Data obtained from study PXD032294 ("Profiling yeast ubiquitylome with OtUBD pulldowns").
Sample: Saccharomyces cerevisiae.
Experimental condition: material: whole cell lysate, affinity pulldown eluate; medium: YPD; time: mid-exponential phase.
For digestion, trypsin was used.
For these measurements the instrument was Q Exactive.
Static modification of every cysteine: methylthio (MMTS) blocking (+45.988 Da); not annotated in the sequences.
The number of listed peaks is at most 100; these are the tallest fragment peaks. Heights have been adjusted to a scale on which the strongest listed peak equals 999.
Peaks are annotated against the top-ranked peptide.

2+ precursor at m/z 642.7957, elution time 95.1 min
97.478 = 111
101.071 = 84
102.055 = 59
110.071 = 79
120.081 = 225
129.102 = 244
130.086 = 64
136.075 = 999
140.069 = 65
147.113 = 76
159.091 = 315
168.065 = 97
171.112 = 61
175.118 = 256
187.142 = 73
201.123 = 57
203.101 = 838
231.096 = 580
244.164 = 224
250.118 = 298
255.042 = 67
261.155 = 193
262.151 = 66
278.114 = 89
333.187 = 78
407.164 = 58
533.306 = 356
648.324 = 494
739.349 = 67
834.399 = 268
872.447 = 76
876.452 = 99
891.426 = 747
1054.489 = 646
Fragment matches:
102.06  E immonium
136.08  Y immonium
159.09  W immonium
175.12  y1
201.12  int(SL)
203.10  a2
231.10  b2
262.15  y2
333.19  y3
533.31  y5
648.32  y6
834.40  y7
891.43  y8
1054.49  y9
Top candidate: TEYGWDSLASR [0.99]
PTMs: none
Molecular formula: C56H81N15O20
Theoretical neutral mass: 1283.5782 Da
Mass error: -1.1 ppm
Bond coverage: 8 of 10
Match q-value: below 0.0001
Protein: Pre-mRNA-splicing factor SNU114 (SNU114, P36048)
Species: Saccharomyces cerevisiae
Residues the ladder does not order: T1-E2, S7-L8